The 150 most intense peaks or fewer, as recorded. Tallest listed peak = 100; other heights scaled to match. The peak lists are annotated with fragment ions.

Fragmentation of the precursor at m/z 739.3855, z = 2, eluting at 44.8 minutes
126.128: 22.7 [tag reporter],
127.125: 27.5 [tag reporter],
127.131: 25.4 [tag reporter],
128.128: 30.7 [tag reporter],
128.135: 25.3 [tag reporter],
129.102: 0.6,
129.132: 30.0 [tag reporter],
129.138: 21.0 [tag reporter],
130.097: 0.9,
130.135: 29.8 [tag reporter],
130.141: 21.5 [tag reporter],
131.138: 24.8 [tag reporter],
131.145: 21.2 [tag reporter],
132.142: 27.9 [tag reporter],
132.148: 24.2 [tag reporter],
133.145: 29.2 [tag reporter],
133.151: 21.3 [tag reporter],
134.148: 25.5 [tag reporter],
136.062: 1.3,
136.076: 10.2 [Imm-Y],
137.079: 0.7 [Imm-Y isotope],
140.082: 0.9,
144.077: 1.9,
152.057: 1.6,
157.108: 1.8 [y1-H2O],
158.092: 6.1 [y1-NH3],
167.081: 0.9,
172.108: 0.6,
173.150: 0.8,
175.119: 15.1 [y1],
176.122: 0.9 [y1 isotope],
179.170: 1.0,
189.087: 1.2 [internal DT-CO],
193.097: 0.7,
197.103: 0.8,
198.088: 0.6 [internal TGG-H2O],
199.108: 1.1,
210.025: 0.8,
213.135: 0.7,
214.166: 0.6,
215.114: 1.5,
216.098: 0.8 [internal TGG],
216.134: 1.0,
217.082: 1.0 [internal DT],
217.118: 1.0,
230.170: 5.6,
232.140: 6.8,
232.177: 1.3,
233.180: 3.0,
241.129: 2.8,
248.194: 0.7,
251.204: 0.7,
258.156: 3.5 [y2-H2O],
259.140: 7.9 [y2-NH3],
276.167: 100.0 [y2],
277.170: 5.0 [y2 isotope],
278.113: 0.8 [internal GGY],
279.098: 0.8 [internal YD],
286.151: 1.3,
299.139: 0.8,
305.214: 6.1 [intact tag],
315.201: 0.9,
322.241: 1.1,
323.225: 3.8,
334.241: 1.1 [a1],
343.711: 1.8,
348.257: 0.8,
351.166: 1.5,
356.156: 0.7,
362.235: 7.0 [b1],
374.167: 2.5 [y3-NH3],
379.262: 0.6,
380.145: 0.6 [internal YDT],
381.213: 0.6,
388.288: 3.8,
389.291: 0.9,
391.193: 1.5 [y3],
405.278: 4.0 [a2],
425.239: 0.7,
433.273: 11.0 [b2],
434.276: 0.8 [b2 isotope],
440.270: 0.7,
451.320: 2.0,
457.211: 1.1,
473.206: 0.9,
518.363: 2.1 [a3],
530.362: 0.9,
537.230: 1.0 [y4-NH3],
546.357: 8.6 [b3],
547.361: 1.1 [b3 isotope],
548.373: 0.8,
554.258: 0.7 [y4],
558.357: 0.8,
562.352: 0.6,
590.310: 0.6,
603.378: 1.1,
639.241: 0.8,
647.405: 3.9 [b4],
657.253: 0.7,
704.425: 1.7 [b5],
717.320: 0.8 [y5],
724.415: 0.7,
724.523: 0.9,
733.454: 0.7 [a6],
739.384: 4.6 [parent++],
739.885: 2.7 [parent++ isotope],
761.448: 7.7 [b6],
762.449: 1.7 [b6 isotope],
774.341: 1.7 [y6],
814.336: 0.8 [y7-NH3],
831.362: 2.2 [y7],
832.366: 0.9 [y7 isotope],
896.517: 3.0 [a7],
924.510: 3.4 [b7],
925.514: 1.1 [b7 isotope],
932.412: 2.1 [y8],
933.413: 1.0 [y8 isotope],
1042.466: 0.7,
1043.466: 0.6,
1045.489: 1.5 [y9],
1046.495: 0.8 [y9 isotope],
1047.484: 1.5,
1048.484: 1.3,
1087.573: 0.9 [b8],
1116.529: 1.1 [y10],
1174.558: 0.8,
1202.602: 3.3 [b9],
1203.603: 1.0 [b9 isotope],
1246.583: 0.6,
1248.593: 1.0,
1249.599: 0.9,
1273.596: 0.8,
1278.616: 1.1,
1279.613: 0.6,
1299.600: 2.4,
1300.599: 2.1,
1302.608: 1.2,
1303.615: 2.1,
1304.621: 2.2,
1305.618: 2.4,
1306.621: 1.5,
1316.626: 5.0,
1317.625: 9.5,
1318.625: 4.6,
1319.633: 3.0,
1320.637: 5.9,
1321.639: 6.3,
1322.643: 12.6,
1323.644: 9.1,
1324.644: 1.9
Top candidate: (tmtpro)-GALTGGYYDTR (confidence 0.99)
PTMs: a TMTpro tag on the N-terminus
Molecular formula: C59[13C]7H101N15[15N]2O21
Monoisotopic mass: 1476.7533 Da
Mass error: +2.1 ppm
Bonds covered: 10 of 10
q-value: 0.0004
From protein: Structural maintenance of chromosomes protein 3 (Smc3, Q9CW03)
Position in protein: 662-672
Taxon: Mus musculus
Residues whose order the peaks leave open: none

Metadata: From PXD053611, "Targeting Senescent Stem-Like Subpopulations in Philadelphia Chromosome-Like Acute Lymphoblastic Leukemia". Species of origin: Mus musculus. Proteins were proteolysed with trypsin. Instrument: Q Exactive HF; fragmentation: HCD.